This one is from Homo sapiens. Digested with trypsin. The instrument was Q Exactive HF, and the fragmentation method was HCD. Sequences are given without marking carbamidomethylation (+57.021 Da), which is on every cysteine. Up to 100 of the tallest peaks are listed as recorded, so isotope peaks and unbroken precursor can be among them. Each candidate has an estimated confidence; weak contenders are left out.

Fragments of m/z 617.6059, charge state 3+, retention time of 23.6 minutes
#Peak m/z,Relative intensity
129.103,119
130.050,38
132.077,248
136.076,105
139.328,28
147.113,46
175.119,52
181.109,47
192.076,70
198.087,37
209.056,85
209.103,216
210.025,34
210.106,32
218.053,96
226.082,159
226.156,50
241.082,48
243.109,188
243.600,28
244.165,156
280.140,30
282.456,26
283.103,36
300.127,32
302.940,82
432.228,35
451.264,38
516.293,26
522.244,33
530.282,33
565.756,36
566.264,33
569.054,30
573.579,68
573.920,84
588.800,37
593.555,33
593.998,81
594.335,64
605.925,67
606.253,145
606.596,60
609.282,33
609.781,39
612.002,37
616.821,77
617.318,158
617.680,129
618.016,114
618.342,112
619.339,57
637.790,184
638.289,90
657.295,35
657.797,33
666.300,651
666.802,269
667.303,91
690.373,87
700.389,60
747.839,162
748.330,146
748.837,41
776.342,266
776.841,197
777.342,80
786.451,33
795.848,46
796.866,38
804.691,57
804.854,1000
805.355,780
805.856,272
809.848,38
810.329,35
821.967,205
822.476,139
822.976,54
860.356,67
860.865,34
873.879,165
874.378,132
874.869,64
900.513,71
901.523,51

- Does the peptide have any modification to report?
  Modifications to report: none.

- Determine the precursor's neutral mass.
  1849.796 Da [(m/z − 1.00728) × 3].

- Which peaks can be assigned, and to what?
  136.076 → imm(Y)
175.119 → y1
226.082 → b2-NH3
243.109 → b2
283.103 → b3-NH3
300.127 → b3
522.244 → y10++
565.756 → y11++
609.282 → y12++
609.781 → y12++ M+1
637.790 → y13++
638.289 → y13++ M+1
657.295 → y14-H2O++
657.797 → y14-H2O++ M+1
666.300 → y14++
666.802 → y14++ M+1
667.303 → y14++ M+2
747.839 → y15++
776.342 → y16++
776.841 → y16++ M+1
777.342 → y16++ M+2
795.848 → y17-H2O++
804.854 → y17++
805.355 → y17++ M+1
805.856 → y17++ M+2

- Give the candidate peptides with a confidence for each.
  NQGGYGGSSSSSSYGSGRR
Probability correct: 99%